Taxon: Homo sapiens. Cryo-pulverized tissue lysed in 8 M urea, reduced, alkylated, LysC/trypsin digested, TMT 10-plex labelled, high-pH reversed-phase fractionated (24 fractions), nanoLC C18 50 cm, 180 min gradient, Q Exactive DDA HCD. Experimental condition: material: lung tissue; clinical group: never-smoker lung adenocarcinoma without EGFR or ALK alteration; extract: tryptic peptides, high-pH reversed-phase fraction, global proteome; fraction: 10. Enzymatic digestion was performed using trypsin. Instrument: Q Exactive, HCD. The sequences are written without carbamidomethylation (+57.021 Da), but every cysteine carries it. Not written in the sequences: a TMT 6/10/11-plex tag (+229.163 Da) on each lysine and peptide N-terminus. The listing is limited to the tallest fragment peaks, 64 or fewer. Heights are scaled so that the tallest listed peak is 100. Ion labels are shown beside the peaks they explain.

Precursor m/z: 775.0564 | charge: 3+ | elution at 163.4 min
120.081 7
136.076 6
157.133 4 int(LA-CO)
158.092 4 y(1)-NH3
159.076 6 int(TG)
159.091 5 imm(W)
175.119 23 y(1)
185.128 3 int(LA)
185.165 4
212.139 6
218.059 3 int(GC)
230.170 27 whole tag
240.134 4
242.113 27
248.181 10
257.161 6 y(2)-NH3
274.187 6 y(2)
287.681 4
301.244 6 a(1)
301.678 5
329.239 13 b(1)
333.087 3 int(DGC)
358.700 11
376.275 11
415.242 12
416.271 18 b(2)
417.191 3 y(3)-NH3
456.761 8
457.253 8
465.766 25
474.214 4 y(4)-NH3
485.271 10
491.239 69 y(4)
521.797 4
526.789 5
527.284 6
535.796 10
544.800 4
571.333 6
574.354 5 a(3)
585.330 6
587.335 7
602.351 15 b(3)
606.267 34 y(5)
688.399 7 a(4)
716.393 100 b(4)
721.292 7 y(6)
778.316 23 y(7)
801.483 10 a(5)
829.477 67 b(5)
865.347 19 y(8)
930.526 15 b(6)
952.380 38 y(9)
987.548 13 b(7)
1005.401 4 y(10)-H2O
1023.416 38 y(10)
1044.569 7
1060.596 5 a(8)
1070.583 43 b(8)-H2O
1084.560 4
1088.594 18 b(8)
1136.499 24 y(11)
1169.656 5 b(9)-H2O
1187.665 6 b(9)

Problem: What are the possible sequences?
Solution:
- VSWNITGTVLASSGDDGCVR	near certain

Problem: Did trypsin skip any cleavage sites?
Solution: No, none.

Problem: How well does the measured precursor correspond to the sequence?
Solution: Against the calculated m/z of 775.0565, the error is -0.1 ppm.

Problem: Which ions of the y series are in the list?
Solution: y1, y2, y4, y5, y6, y7, y8, y9, y10 and y11.

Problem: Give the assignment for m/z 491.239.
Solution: m/z 491.239 = y(4); the last 4 residues (GCVR), charge 1+.